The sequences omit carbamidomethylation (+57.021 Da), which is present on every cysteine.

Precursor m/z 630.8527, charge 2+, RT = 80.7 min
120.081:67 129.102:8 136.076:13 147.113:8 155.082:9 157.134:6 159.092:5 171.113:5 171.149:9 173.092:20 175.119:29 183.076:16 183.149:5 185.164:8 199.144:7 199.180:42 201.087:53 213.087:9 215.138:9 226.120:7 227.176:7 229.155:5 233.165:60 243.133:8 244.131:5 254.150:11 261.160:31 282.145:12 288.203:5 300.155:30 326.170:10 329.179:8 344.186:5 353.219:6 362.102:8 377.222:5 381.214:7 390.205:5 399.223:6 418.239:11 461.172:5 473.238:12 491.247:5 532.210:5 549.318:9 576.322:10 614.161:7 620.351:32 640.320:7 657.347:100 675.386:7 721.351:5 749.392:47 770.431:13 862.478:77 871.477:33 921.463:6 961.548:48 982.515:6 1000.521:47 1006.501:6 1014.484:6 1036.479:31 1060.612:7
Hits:
1. EAVVIEANFLR (leaning, 65%)
2. EAVVLEANFLR (doubtful, 30%)
Neutral mass: 1259.691 Da
Labelled peaks (top candidate):
120.081 67 immonium F
129.102 8 ?
136.076 13 ?
147.113 8 ?
155.082 9 ?
157.134 6 ?
159.092 5 ?
171.113 5 internal AV
171.149 9 internal VV-CO
173.092 20 a2
175.119 29 y1
183.076 16 b2-H2O
183.149 5 ?
185.164 8 ?
199.144 7 internal VV
199.180 42 ?
201.087 53 b2
213.087 9 ?
215.138 9 internal IE-CO
226.120 7 ?
227.176 7 ?
229.155 5 ?
233.165 60 internal FL-CO
243.133 8 internal IE
244.131 5 ?
254.150 11 ?
261.160 31 internal FL
282.145 12 b3-H2O
288.203 5 y2
300.155 30 b3
326.170 10 ?
329.179 8 ?
344.186 5 ?
353.219 6 ?
362.102 8 ?
377.222 5 ?
381.214 7 b4-H2O
390.205 5 ?
399.223 6 b4
418.239 11 ?
461.172 5 ?
473.238 12 ?
491.247 5 ?
532.210 5 ?
549.318 9 y4
576.322 10 ?
614.161 7 ?
620.351 32 y5
640.320 7 ?
657.347 100 ?
675.386 7 ?
721.351 5 ?
749.392 47 y6
770.431 13 ?
862.478 77 y7
871.477 33 ?
921.463 6 ?
961.548 48 y8
982.515 6 ?
1000.521 47 ?
1006.501 6 ?
1014.484 6 ?
1036.479 31 ?
1060.612 7 y9

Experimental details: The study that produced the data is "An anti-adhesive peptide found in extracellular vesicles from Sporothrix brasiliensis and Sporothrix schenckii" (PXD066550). The specimen is from Sporothrix sp. The enzyme used for digestion was trypsin. Mass spectrometer Orbitrap Exploris 480, fragmentation HCD.